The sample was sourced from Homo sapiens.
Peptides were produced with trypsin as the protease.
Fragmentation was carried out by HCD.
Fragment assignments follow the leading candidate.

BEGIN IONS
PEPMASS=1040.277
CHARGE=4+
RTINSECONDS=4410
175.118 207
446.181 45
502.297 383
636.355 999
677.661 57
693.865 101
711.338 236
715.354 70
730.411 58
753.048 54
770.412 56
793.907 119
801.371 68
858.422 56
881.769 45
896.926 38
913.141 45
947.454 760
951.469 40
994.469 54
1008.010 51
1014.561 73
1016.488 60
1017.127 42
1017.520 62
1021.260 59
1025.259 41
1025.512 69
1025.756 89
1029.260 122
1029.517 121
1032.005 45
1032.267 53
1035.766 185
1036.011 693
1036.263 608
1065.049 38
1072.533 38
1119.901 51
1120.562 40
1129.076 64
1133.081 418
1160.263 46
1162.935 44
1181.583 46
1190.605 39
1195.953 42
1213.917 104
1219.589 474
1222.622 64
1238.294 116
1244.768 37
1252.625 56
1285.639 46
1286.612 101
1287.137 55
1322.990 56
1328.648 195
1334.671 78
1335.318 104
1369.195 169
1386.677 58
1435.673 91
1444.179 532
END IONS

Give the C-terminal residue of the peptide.
Arginine (R)

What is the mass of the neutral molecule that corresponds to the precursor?
Using (m/z − 1.00728) × 4, the mass is 4157.079 Da.

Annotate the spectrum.
y1 +R at 175.118; y4 +VVE at 502.297; y6 +LD at 730.411; y9 +GQV at 1014.561; y11++ +TR at 636.355; y12++ +D at 693.865; y14++ +AE at 793.907; y15++ +E at 858.422; y16++ +W at 951.469; y17++ +I at 1008.010; y19++ +HL at 1133.081; y20++ +D at 1190.605; y23++ +PFL at 1369.195; y23+++ at 913.141; y28+++ at 1119.901; y31+++ +QVQ at 1238.294; y33+++ +C[Carbamidomethyl]E at 1334.671; b3 +RC[Carbamidomethyl]E at 446.181; b6 +QVQ at 801.371; b11++ at 711.338; b15++ at 947.454; b16+++ +H at 677.661; b17++ +L at 1072.533; b17+++ at 715.354; b18++ +I at 1129.076; b18+++ at 753.048; b20++ +WE at 1286.612; b21+++ +A at 881.769; b22++ +E at 1386.677; b23++ +D at 1444.179; b30+++ at 1219.589; b31+++ +V at 1252.625; b32+++ +V at 1285.639; b33+++ +E at 1328.648; y20-H2O++ at 1181.583; b18-NH3++ at 1120.562; b23-NH3++ at 1435.673; precursor-H2O++++ at 1035.766; precursor-NH3++++ at 1036.011; precursor-NH3++++ isotope at 1036.263

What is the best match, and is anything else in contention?
RC[Carbamidomethyl]EQVQPGYFRPFLDHLIWEAEDTRGQVLDVVER
Confidence in the match: 99%
Lower-ranked matches: nothing close

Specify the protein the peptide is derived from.
Laminin subunit beta-2 (LAMB2, P55268), residues 551 to 584.

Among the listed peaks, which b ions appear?
b3, b6, b11, b15, b16, b17, b18, b20, b21, b22, b23, b30, b31, b32 and b33.

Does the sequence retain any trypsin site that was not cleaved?
No cut occurred after R1 and R25, so the count is 2.